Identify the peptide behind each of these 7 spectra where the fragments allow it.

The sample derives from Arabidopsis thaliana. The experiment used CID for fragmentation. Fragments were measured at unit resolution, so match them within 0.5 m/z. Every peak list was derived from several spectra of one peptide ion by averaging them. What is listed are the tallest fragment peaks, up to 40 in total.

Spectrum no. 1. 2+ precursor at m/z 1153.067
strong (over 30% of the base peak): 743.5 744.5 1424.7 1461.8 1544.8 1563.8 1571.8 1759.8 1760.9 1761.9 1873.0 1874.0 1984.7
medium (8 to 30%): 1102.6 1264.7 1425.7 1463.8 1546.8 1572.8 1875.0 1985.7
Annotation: y6 = 743.5; y15 = 1759.8; y15+i = 1760.9; y16 = 1873.0; y16+i = 1874.0; y13 = 1571.8; b10 = 1461.8; y6+i = 744.5; b11-H2O = 1544.8; y12 = 1424.7; y11 = 1264.7; y13+i = 1572.8; y12+i = 1425.7
What it could be:
#1 (+304.21)-QIGMFC(+57.02)YSGLTPEQVDR, probability 90%
Intensity explained: 76%
From protein: Aspartate aminotransferase, mitochondrial (ASP1, P46643)
Protein's organism: Arabidopsis thaliana

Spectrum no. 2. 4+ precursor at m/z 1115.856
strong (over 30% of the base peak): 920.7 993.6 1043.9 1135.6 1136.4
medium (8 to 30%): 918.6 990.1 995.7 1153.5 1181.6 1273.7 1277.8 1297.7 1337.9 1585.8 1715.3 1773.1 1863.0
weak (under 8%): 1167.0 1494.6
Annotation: b15^2 = 1135.6; b12^2 = 993.6; b3-H2O = 995.7; y20^2 = 1273.7; b18^2 = 1297.7; y17^2 = 1153.5; y21^2 = 1337.9; b25^2 or y28-H2O^2 = 1715.3
What it could be:
#1 (+304.21)-FK(+304.21)ELVDDLAM(+15.99)QAVANPQVQYVSIEDIPEEIK(+304.21), probability 60%

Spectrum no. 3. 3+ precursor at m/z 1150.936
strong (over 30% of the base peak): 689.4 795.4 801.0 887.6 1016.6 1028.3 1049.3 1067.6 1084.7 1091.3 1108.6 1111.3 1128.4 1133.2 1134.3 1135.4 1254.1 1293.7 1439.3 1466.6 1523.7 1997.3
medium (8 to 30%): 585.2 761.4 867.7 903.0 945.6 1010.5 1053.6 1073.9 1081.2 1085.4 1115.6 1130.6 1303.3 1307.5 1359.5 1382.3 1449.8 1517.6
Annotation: b17^2 = 1084.7; b27^2 = 1523.7; y10 = 1016.6; b18^2 = 1133.2; b26^2 = 1466.6; b16^2 = 1028.3; y6 = 689.4; b21^2 = 1254.1; y29^2 = 1517.6; y9 = 945.6; y11 = 1115.6
What it could be:
#1 (+304.21)-LSMTENVASILSLDEM(+15.99)LPAVAQGAIGIAC(+57.02)R, probability 35%
#2 (+304.21)-LSM(+15.99)TENVASILSLDEMLPAVAQGAIGIAC(+57.02)R, probability 25%
The site of the modification is ambiguous.

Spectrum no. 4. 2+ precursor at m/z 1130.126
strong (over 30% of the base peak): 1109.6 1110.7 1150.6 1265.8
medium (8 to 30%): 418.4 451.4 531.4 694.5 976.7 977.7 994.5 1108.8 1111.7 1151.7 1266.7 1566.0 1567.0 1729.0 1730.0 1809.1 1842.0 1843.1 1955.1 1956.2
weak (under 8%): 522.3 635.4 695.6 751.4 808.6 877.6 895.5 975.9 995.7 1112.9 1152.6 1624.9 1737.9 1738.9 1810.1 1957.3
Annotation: b8 = 1109.6; y9 = 1150.6; b8+i = 1110.7; y10 = 1265.8; b7-H2O = 976.7; y9+i = 1151.7; y10+i = 1266.7; y15 = 1729.0; y16 = 1842.0; b1 = 418.4; y14 = 1566.0; b2 = 531.4; y1 = 451.4; b7 = 994.5; b3 = 694.5; y16+i = 1843.1; b7-H2O+i = 977.7; y15+i = 1730.0; b16 = 1809.1; y14+i = 1567.0; b6-H2O = 877.6; b16+i = 1810.1; b7+i = 995.7; y3 = 635.4; b15 = 1737.9; b6 = 895.5; b5 = 808.6; b14 = 1624.9; y2 = 522.3; b4 = 751.4; b3+i = 695.6; b15+i = 1738.9
What it could be:
#1 (+304.21)-IIYGGSVN(+0.98)GGNSAELAK(+304.21), probability 98%
Intensity explained: 88%
From protein: Triosephosphate isomerase, chloroplastic (TIM, Q9SKP6)
Protein's organism: Arabidopsis thaliana

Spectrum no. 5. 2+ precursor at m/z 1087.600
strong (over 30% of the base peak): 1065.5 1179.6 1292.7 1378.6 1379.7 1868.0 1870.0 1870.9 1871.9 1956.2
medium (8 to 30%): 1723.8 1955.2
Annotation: b10 = 1378.6; b7 = 1065.5; b10+i = 1379.7; b13 = 1723.8
What it could be:
#1 (+304.21)-GC(+57.02)ALQC(+57.02)AILSPTFK(+304.21), probability 60%

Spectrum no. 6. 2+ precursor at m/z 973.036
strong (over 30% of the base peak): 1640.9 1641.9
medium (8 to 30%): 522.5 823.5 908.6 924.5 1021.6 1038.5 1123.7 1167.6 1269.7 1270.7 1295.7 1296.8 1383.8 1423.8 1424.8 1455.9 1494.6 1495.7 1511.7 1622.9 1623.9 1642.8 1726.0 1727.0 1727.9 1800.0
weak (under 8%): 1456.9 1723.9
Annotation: b4 = 823.5; y9 = 1383.8; b8 = 1295.7; b8+i = 1296.8; b5 = 924.5; y5 = 908.6; y6 = 1021.6; b9 = 1423.8; y8 = 1269.7; b9+i = 1424.8; y8+i = 1270.7; y2 = 522.5
What it could be:
#1 (+304.21)-WANFTLEEQAK(+304.21), probability 99%
Intensity explained: 34%
From protein: Trifunctional UDP-glucose 4,6-dehydratase/UDP-4-keto-6-deoxy-D-glucose 3,5-epimerase/UDP-4-keto-L-rhamnose-reductase RHM1 (RHM1, Q9SYM5)
Protein's organism: Arabidopsis thaliana

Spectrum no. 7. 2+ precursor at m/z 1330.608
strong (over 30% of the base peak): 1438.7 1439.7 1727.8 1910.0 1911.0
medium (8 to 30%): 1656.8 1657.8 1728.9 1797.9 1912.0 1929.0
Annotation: b10 = 1438.7; b10+i = 1439.7; b15-H2O = 1910.0; b15-H2O+i = 1911.0; b13 = 1727.8; b12 = 1656.8; b13+i = 1728.9; b12+i = 1657.8; b14-NH3 = 1797.9
What it could be:
#1 (+304.21)-LGEPEQSYDDFAASLPADDC(+57.02)R, probability 60%